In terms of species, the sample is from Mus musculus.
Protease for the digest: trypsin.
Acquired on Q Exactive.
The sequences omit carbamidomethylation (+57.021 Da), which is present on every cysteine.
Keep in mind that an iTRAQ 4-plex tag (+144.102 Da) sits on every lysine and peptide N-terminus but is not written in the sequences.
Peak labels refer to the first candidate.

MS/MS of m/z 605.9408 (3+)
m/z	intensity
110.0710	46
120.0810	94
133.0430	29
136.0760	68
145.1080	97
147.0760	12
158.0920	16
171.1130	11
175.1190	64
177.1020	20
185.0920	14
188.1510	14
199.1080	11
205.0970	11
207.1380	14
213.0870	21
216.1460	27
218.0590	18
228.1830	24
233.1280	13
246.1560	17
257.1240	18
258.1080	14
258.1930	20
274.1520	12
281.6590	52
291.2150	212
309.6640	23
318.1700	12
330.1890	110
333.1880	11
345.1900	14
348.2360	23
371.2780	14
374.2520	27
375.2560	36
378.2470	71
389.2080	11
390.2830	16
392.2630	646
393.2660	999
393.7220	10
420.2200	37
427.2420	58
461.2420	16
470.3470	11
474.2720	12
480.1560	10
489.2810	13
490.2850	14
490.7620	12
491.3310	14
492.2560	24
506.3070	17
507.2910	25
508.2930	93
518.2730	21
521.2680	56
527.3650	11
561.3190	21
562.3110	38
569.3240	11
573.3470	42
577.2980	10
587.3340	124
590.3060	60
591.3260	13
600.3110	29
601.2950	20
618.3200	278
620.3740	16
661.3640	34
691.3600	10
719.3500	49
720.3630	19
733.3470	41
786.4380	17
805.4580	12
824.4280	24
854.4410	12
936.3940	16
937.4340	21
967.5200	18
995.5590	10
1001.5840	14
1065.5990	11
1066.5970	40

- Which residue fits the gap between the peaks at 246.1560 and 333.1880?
  Spacing 87.0320 -> serine (S), residue mass 87.0320.

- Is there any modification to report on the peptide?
  Modifications to report: none.

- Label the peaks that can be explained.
  175.12 [y1]; 246.16 [y2]; 333.19 [y3]; 420.22 [y4]; 521.27 [y5]; 618.32 [y6]; 309.66 [y6²⁺]; 733.35 [y7]; 937.43 [y9]; 216.15 [b1]; 330.19 [b2]; 427.24 [b3]; 590.31 [b4]; 719.35 [b5]; 936.39 [b7]; 158.09 [y1-NH3]; 600.31 [y6-H2O]; 601.30 [y6-NH3]; 188.15 [a1]; 562.31 [a4]; 480.16 [internal-CGFD]; 120.08 [F immonium]; 133.04 [C(cam) immonium]; 136.08 [Y immonium]; 145.11 [tag ion]

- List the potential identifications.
  ANPYECGFDPTSSAR
Confidence in the match: 99%
Runners-up: none in contention